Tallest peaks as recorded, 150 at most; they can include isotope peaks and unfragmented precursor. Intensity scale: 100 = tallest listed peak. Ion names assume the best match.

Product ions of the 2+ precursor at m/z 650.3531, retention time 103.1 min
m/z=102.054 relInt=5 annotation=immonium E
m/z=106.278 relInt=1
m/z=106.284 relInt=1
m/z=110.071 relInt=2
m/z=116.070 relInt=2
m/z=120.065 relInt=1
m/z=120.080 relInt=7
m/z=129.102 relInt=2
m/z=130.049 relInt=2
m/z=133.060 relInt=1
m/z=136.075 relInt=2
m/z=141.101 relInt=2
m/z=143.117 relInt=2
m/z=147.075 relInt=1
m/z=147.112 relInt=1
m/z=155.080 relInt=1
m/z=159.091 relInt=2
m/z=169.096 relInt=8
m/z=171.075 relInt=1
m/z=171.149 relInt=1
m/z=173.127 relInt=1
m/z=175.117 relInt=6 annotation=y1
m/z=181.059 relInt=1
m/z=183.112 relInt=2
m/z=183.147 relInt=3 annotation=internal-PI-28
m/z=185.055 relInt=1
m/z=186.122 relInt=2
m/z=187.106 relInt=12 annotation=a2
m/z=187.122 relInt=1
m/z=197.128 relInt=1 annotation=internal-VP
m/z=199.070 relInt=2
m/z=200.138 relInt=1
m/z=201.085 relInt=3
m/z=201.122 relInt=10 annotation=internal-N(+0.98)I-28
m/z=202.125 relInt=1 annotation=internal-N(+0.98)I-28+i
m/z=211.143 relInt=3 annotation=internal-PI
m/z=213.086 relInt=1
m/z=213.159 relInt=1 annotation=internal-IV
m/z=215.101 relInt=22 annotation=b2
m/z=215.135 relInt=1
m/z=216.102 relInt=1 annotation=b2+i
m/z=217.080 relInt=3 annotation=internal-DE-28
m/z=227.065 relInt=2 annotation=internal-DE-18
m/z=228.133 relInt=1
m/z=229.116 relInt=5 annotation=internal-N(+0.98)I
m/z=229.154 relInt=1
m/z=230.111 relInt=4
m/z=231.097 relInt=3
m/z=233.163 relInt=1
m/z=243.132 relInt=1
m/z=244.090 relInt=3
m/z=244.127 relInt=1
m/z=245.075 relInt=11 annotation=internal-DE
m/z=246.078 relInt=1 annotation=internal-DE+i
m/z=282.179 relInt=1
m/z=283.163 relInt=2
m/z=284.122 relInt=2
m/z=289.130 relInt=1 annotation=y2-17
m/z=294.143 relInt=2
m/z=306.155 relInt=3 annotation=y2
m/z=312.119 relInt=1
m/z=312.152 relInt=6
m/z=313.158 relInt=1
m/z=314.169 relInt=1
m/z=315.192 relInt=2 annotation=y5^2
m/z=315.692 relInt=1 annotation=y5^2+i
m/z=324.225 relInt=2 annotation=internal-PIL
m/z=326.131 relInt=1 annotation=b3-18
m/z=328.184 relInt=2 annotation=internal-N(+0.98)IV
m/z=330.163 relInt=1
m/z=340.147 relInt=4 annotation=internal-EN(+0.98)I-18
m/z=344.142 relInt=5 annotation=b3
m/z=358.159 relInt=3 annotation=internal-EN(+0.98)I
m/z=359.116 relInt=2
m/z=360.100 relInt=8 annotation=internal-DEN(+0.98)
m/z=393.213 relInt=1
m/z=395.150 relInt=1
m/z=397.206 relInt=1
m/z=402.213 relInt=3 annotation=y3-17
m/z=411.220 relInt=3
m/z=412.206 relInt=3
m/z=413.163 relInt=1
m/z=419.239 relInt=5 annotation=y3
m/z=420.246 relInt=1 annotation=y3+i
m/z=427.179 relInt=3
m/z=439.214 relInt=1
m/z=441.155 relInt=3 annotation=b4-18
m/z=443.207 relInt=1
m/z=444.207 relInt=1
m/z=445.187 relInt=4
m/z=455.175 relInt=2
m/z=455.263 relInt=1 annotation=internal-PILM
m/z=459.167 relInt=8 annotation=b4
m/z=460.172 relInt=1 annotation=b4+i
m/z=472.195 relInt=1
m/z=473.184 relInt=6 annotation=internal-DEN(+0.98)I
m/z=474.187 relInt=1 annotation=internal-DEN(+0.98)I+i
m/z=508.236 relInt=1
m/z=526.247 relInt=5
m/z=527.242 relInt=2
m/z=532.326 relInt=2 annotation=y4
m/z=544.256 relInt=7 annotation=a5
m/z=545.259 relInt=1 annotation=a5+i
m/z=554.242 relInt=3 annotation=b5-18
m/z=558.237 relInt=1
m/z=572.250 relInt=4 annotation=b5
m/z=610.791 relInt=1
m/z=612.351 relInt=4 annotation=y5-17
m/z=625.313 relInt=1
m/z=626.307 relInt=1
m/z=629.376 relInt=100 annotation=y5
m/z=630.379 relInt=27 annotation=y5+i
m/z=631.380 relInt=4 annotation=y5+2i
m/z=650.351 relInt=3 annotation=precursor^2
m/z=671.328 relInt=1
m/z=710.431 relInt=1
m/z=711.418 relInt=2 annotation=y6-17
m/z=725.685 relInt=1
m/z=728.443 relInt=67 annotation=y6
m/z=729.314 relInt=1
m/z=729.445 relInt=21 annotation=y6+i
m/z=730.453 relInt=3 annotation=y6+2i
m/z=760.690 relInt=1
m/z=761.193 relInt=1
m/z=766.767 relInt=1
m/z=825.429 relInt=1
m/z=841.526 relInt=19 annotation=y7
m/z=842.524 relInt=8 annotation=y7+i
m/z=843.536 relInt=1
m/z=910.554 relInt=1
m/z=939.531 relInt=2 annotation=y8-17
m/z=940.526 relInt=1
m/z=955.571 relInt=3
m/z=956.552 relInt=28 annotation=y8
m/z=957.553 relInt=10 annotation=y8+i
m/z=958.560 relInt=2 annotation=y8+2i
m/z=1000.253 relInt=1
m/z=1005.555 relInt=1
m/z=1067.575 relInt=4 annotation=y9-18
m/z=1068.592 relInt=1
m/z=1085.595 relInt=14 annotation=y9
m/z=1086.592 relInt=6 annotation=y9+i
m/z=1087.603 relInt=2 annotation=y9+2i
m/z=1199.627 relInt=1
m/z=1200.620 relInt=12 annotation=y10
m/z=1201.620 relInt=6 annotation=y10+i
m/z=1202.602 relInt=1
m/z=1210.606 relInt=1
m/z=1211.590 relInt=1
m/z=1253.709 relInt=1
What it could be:
#1 VDEN(+0.98)IVPILMR, near certain
Calculated monoisotopic mass: 1298.6904 Da | Explained intensity: 77% | From protein: DUF1858 domain-containing protein (GXM18_22615, A0ABX6JGS8) | Position in protein: 16-26 | Species: Blautia producta

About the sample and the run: Derived from Blautia producta ATCC 27340 = DSM 2950. Cells were lysed by freeze-thaw in guanidine buffer. Large proteins were depleted by ACN precipitation with NaCl/TFA (acidic) or TEAB (basic). Samples were trypsin-digested for bottom-up C18 nanoLC-MS/MS (Q Exactive Plus, DDA HCD) or run intact by top-down C4 LC-FAIMS-MS/MS (Orbitrap Fusion Lumos). Sample conditions: strain: DSM 2950; genome: CP039126; material: cells; time: exponential phase; medium: YCFA; extract: low-molecular-weight fraction, basic depletion (ACN/TEAB). The digestion used trypsin. Fragmentation was done with HCD.